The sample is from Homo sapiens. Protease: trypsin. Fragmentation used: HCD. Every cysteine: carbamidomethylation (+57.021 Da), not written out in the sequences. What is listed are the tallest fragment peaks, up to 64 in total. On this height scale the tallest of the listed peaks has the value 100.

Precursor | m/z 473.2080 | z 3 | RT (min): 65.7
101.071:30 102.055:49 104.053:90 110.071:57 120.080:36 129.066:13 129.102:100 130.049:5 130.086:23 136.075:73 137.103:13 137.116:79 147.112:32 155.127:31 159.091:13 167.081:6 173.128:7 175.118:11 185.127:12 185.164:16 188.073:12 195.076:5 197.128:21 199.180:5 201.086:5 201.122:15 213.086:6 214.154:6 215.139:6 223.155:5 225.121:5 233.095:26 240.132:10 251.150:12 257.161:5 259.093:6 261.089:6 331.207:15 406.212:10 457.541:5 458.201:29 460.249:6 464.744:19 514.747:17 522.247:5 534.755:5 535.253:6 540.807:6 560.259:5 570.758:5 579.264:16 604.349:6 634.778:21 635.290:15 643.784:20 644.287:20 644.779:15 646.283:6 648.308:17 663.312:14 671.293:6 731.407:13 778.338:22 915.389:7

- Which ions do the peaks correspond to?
  101.071,immonium Q
102.055,immonium E
104.053,immonium M
110.071,immonium H
129.102,y1-H2O
130.086,y1-NH3
147.112,y1
233.095,a2
257.161,y2-H2O
261.089,b2
406.212,y3
458.201,y7(2+)
514.747,y8(2+)
535.253,y4
570.758,y9-NH3(2+)
579.264,y9(2+)
634.778,y10-H2O(2+)
643.784,y10(2+)
644.287,y10(2+) 13C
646.283,y5-NH3
663.312,y5
778.338,y6
915.389,y7

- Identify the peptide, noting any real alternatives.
  1. MEELHN(deam)QEMQK	95%